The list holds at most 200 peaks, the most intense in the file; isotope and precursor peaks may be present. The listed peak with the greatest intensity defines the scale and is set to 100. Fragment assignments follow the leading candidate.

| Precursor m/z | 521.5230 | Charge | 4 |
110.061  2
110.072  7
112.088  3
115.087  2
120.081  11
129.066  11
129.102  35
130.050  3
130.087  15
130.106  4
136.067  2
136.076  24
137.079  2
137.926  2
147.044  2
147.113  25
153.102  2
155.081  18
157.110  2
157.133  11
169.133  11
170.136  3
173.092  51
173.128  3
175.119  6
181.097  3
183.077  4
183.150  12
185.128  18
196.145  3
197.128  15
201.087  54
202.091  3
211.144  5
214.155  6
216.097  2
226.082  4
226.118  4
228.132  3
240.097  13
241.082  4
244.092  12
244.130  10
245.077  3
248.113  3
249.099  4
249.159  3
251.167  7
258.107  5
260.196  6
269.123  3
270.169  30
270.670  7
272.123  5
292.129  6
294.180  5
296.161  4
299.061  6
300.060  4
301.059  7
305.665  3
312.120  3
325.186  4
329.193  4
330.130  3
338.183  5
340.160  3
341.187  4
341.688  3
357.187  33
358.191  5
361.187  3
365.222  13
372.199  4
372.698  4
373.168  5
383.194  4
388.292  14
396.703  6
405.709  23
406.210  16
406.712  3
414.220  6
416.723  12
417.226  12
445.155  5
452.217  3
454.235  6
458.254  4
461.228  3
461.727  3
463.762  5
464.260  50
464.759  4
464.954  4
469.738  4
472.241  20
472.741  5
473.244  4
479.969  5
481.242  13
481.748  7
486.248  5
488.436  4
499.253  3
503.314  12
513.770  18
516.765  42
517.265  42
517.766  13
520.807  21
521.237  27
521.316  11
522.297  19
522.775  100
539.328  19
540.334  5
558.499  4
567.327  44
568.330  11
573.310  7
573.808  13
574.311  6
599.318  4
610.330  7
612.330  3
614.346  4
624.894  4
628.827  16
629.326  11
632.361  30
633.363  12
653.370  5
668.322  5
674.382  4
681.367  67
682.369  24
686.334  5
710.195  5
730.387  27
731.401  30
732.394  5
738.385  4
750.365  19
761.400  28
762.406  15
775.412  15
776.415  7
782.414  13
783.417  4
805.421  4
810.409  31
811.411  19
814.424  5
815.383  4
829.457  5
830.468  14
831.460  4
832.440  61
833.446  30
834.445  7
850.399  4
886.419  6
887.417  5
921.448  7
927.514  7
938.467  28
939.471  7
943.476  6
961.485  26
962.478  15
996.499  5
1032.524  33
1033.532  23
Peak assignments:
ion	m/z
y1	147.113
y2	260.196
y3	388.292
y4	503.314
y5	632.361
y6	761.400
y7	832.440
y7²⁺	416.723
y8	961.485
y8²⁺	481.242
y9	1032.524
y9²⁺	516.765
y10²⁺	573.310
b2	201.087
b3	357.187
b4	454.235
b5	567.327
b6	681.367
b6²⁺	341.187
b7	810.409
b7²⁺	405.709
b8	938.467
b8²⁺	469.738
y1-H2O	129.102
y1-NH3	130.087
y5-H2O	614.346
y6-H2O²⁺	372.199
y7-H2O	814.424
y8-H2O	943.476
y8-H2O²⁺	472.241
y11-NH3²⁺	628.827
y13-NH3²⁺	750.365
b2-H2O	183.077
b3-NH3	340.160
b7-H2O²⁺	396.703
b8-NH3	921.448
b8-NH3²⁺	461.228
a2	173.092
a3	329.193
a5	539.328
a6	653.370
a7	782.414
int(IA-CO)	157.133
int(PL-CO)	183.150
int(IA)	185.128
int(PL)	211.144
int(NE-CO)	216.097
int(NE-H2O)	226.082
int(EQ-H2O)	240.097
int(NE)	244.092
int(DK)	244.130
int(ED)	245.077
int(EQ)	258.107
int(AEA)	272.123
int(EAE-H2O)	312.120
int(PLN)	325.186
int(EAE)	330.130
int(EDK)	373.168
int(AEED)	445.155
Imm-R-NH3	112.088
y1-H2O 13C	130.106
b2 13C	202.091
b6²⁺ 13C	341.688
b3 13C	358.191
b7²⁺ 13C	406.210
b7²⁺ 13C2	406.712
y7²⁺ 13C	417.226
b8-NH3²⁺ 13C	461.727
y8-H2O²⁺ 13C	472.741
y8-H2O²⁺ 13C2	473.244
y8²⁺ 13C	481.748
y9²⁺ 13C	517.265
y9²⁺ 13C2	517.766
a5 13C	540.334
b5 13C	568.330
y11-NH3²⁺ 13C	629.326
y5 13C	633.363
b6 13C	682.369
y6 13C	762.406
a7 13C	783.417
b7 13C	811.411
y7 13C	833.446
y7 13C2	834.445
b8 13C	939.471
y9 13C	1033.532
First choice: AERPLNEQIAEAEEDKIK
Confidence: 0.99
Mods: none; Elemental formula: C88H147N25O33; Explained intensity: 62%; Bond coverage: 16 of 17; Source protein: Secretogranin-3 (SCG3, Q8WXD2); Position in protein: 38-55; Precursor neutral mass: 2082.063 Da; Order not fixed by the main ion series: A1-E2

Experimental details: The biological source of the sample is Homo sapiens. Fragmentation = HCD.